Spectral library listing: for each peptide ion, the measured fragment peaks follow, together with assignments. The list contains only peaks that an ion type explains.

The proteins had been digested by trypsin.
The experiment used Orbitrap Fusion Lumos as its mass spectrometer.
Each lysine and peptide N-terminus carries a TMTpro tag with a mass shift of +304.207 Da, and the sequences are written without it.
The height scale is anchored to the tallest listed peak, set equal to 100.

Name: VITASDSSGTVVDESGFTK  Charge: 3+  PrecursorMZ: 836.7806
305.214 / 16 (intact tag)
404.283 / 36 (b1+)
451.320 / 97 (y1+)
517.367 / 44 (b2+)
552.367 / 100 (y2+)
585.307 / 21 (y8-NH3++)
618.414 / 24 (b3+)
689.451 / 61 (b4+)
699.434 / 51 (y3+)
756.457 / 77 (y4+)
776.484 / 29 (b5+)
843.486 / 49 (y5+)
891.509 / 57 (b6+)
960.530 / 9 (b7-H2O+)
972.534 / 12 (y6+)
978.542 / 38 (b7+)
1065.573 / 19 (b8+)
1087.556 / 49 (y7+)
1122.598 / 22 (b9+)
1186.625 / 40 (y8+)
1205.641 / 47 (b10-H2O+)
1223.648 / 21 (b10+)
Certainty: 99%

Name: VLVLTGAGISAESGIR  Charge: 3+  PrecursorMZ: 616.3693
159.076 / 5 (TG internal)
175.118 / 9 (y1+)
197.128 / 7 (LT-H2O internal)
201.123 / 2 (IS internal)
215.138 / 2 (LT internal)
258.144 / 4 (GIS internal)
271.175 / 4 (y2-NH3+)
287.134 / 6 (TGAG internal)
305.215 / 4 (intact tag)
328.197 / 5 (y3-NH3+)
376.287 / 4 (a1+)
404.282 / 26 (b1+)
432.255 / 20 (y4+)
517.366 / 65 (b2+)
543.286 / 3 (y5-H2O+)
561.297 / 16 (y5+)
632.334 / 26 (y6+)
701.356 / 4 (y7-H2O+)
719.366 / 100 (y7+)
729.518 / 43 (b4+)
830.562 / 7 (b5+)
832.449 / 19 (y8+)
887.584 / 6 (b6+)
889.470 / 50 (y9+)
958.625 / 6 (b7+)
960.507 / 13 (y10+)
999.511 / 2 (y11-H2O+)
1015.643 / 18 (b8+)
1017.530 / 28 (y11+)
1100.573 / 2 (y12-H2O+)
1118.575 / 15 (y12+)
1231.668 / 2 (y13+)
Certainty: 99%

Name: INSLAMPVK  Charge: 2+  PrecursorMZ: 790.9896
305.214 / 16 (intact tag)
386.203 / 4 (NSLA internal)
390.303 / 15 (a1+)
418.299 / 30 (b1+)
451.320 / 49 (y1+)
532.341 / 10 (b2+)
550.388 / 8 (y2+)
591.380 / 6 (a3+)
619.372 / 20 (b3+)
647.441 / 100 (y3+)
704.462 / 26 (a4+)
714.450 / 4 (b4-H2O+)
732.457 / 34 (b4+)
778.482 / 27 (y4+)
803.494 / 75 (b5+)
849.517 / 17 (y5+)
906.541 / 6 (a6+)
917.509 / 2 (b6-NH3+)
934.534 / 55 (b6+)
962.603 / 3 (y6+)
1049.636 / 5 (y7+)
1130.656 / 8 (b8+)
1163.679 / 10 (y8+)
Certainty: 99%